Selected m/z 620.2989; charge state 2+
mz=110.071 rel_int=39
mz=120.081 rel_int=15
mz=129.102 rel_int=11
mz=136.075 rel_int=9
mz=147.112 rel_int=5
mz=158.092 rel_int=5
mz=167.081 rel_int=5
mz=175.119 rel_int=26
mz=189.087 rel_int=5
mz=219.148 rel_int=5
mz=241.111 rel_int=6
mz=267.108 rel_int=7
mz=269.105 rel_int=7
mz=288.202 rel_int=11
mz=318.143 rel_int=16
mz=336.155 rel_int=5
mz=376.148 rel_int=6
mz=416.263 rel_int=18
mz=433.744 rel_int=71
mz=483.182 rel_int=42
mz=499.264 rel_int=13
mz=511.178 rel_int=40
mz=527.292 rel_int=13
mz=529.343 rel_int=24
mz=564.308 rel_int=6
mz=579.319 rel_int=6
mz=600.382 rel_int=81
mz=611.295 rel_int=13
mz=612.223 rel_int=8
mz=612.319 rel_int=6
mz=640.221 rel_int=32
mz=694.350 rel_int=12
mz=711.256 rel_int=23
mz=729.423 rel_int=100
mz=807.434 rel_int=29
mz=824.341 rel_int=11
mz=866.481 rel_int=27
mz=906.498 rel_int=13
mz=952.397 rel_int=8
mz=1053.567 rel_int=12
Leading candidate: [Gln->pyro-Glu]-QMMHEALQLR (prob. 99%)
Mods: cyclisation to pyroglutamate on the N-terminus
Elemental formula: C52H86N16O15S2
Calculated monoisotopic mass: 1238.5900 Da
Precursor error: -5.4 ppm
Matched intensity: 77%
Bond coverage: 8 of 9
Source protein: Mediator of RNA polymerase II transcription subunit 12-like protein (MED12L, Q86YW9)
Organism: Homo sapiens
Annotation:
mz=110.071 rel_int=39 label=H immonium
mz=120.081 rel_int=15 label=unassigned
mz=129.102 rel_int=11 label=unassigned
mz=136.075 rel_int=9 label=unassigned
mz=147.112 rel_int=5 label=unassigned
mz=158.092 rel_int=5 label=y1-NH3
mz=167.081 rel_int=5 label=unassigned
mz=175.119 rel_int=26 label=y1
mz=189.087 rel_int=5 label=unassigned
mz=219.148 rel_int=5 label=unassigned
mz=241.111 rel_int=6 label=int MH-CO
mz=267.108 rel_int=7 label=int HE
mz=269.105 rel_int=7 label=int MH
mz=288.202 rel_int=11 label=y2
mz=318.143 rel_int=16 label=unassigned
mz=336.155 rel_int=5 label=unassigned
mz=376.148 rel_int=6 label=unassigned
mz=416.263 rel_int=18 label=y3
mz=433.744 rel_int=71 label=y7++
mz=483.182 rel_int=42 label=a4
mz=499.264 rel_int=13 label=y8++
mz=511.178 rel_int=40 label=b4
mz=527.292 rel_int=13 label=unassigned
mz=529.343 rel_int=24 label=y4
mz=564.308 rel_int=6 label=unassigned
mz=579.319 rel_int=6 label=unassigned
mz=600.382 rel_int=81 label=y5
mz=611.295 rel_int=13 label=precursor-H2O++
mz=612.223 rel_int=8 label=a5
mz=612.319 rel_int=6 label=unassigned
mz=640.221 rel_int=32 label=b5
mz=694.350 rel_int=12 label=unassigned
mz=711.256 rel_int=23 label=b6
mz=729.423 rel_int=100 label=y6
mz=807.434 rel_int=29 label=unassigned
mz=824.341 rel_int=11 label=b7
mz=866.481 rel_int=27 label=y7
mz=906.498 rel_int=13 label=unassigned
mz=952.397 rel_int=8 label=b8
mz=1053.567 rel_int=12 label=unassigned

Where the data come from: This sample is of Homo sapiens origin. Digest: trypsin. For these spectra the fragmentation method was HCD.